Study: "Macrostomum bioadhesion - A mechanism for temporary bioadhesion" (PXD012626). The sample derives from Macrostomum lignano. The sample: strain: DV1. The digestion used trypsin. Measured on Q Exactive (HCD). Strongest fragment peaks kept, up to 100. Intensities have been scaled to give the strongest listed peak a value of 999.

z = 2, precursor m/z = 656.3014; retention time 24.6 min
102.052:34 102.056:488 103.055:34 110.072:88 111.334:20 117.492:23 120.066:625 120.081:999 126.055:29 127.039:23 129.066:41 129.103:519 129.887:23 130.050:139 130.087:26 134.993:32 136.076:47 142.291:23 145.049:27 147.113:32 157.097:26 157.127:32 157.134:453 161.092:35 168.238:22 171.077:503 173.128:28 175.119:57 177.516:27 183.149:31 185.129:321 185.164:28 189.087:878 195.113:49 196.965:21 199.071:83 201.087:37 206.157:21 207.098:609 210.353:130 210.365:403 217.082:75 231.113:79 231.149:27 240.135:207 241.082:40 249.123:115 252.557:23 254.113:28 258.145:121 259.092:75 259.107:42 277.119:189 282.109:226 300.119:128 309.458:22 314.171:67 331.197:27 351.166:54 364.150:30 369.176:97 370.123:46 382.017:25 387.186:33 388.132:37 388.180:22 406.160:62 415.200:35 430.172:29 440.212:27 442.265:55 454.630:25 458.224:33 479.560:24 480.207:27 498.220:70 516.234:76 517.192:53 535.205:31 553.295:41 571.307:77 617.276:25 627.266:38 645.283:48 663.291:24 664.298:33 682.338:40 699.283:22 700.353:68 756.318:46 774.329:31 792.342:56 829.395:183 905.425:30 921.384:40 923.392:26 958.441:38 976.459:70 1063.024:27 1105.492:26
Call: LAEKEEEFEST (0.50) / IAEKEEEFEST (0.50)
Assigned peaks for the leading candidate:
120.08  immonium F
189.09  y2-18
120.07  y1
207.10  y2
102.06  y1-18
157.13  a2
185.13  b2
240.14  internal EK-18
277.12  internal EF
829.40  b7
258.15  internal EK
249.12  internal EF-28
369.18  internal EKE-18
199.07  internal ES-18
571.31  b5
516.23  internal EKEE
217.08  internal ES
259.09  internal EE
976.46  b8
700.35  b6
314.17  b3
406.16  internal EEF
442.27  b4
370.12  internal EEE-18
259.11  internal EF-18
553.30  b5-18
241.08  internal EE-18
682.34  b6-18
958.44  b8-18
388.13  internal EEE
201.09  internal AE
415.20  b7^2
458.22  internal AEKE
387.19  internal EKE
535.21  internal EEEF
364.15  internal FES
1105.49  b9